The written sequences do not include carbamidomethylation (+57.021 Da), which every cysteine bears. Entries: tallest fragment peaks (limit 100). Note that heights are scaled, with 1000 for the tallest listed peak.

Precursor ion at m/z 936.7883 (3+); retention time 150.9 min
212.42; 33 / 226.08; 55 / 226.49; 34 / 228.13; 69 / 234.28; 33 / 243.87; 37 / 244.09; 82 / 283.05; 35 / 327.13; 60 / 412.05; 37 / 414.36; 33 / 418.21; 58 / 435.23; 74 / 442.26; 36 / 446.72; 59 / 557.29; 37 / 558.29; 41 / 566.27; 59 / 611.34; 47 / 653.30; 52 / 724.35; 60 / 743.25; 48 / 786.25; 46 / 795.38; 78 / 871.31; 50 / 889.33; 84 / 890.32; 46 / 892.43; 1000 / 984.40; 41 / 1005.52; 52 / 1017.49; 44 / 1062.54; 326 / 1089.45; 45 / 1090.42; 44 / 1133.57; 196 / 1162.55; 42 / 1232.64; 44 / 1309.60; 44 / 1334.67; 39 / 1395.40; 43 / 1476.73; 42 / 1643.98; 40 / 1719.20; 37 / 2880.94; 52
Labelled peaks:
435.23	y(3)
566.27	y(4)
653.30	y(5)
724.35	y(6)
795.38	y(7)
892.43	y(8)
446.72	y(8)^2+
1005.52	y(9)
1062.54	y(10)
1133.57	y(11)
1232.64	y(12)
244.09	b(2)
418.21	y(3)-NH3
558.29	y(11)-H2O^2+
226.08	b(2)-H2O
327.13	b(3)-H2O
743.25	b(7)-NH3
889.33	b(8)-H2O
890.32	b(8)-NH3
1089.45	b(10)-H2O
1090.42	b(10)-NH3
228.13	internal-LN
Hits: {"ENTADDNFLSLLNEVAGIPAASMPYR": "90%"}
Molecular formula: C122H190N32O42S | Precursor mass error: -0.2 ppm | Share of listed intensity explained: 75% | Backbone bonds with an ion: 11 of 25 | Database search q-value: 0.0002

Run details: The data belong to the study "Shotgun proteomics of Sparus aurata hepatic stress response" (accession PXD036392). Organism of origin: Sparus aurata. Sample details: material: liver; trial: hypoxia; time: 48 h. Proteins were subjected to digestion with trypsin. MS used: Q Exactive.